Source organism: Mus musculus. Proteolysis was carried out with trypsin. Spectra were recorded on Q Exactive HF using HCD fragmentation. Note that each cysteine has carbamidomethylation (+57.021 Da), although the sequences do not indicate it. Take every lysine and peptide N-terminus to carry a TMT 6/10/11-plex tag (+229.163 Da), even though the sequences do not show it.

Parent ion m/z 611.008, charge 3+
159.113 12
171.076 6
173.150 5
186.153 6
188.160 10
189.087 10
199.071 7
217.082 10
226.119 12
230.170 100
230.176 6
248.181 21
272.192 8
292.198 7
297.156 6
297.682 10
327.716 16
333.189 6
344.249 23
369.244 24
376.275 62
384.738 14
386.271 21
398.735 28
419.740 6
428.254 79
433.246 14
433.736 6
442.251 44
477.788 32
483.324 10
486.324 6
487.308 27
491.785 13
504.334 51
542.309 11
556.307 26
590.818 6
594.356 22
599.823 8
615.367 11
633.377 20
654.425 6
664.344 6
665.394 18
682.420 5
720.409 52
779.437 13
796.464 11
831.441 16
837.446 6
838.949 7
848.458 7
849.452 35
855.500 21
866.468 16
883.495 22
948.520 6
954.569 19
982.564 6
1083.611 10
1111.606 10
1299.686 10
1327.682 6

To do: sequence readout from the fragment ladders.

Precursor record: m/z 611.008 | charge 3+ | neutral mass 1830.002 Da.

Beginning at water plus a proton (19.018), read the y ions from the C-terminus:
y1 376.275: +357.257 = K(+229.16)
y2 504.334: +128.059 = Q
y3 633.377: +129.043 = E
y4 720.409: +87.032 = S
y5 849.452: +129.043 = E
y6 948.520: +99.068 = V
Interval from the last y ion to the full peptide (MH+): 882.49 = a gap, not read here

b-ion series, N-terminus onward, starting at 1.007 (a proton):
b1 386.271: +385.264 = R with the terminal +229.16
b2 483.324: +97.053 = P
b4 682.420: +199.096 = possibly A + Q (order not shown)
b5 796.464: +114.044 = N
b6 883.495: +87.031 = S
b7 982.564: +99.069 = V
b8 1111.606: +129.042 = E
b10 1327.682: +216.076 = possibly D + T, or E + S (order not shown)
What remains between the final b ion and the whole peptide (MH+, less water)? 485.32 = possibly K(+229.16) + Q (order not shown)

What the steps support is RP[199.096]NSVESEQK; they leave the rest open.

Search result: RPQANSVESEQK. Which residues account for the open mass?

QA accounts for the 199.096 gap (calc. 199.096).
Calculated mass 1830.000 Da; observed 1830.002 Da.

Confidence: secure, 99%
Ions assigned: 189.087: internal-ES-CO, 199.071: internal-ES-H2O, 217.082: internal-ES, 226.119: internal-PQ, 230.170: tag ion, 297.156: internal-PQA, 297.682: b3-NH3^2, 376.275: y1, 386.271: b1, 398.735: b5^2, 433.246: b6-H2O^2, 433.736: b6-NH3^2, 442.251: b6^2, 483.324: b2, 486.324: y2-H2O, 487.308: y2-NH3, 491.785: b7^2, 504.334: y2, 556.307: b8^2, 590.818: b9-H2O^2, 594.356: b3-NH3, 599.823: b9^2, 615.367: y3-H2O, 633.377: y3, 654.425: a4, 664.344: b10^2, 665.394: b4-NH3, 682.420: b4, 720.409: y4, 779.437: b5-NH3, 796.464: b5, 831.441: y5-H2O, 849.452: y5, 855.500: a6, 866.468: b6-NH3, 883.495: b6, 948.520: y6, 954.569: a7, 982.564: b7, 1083.611: a8, 1111.606: b8, 1299.686: a10, 1327.682: b10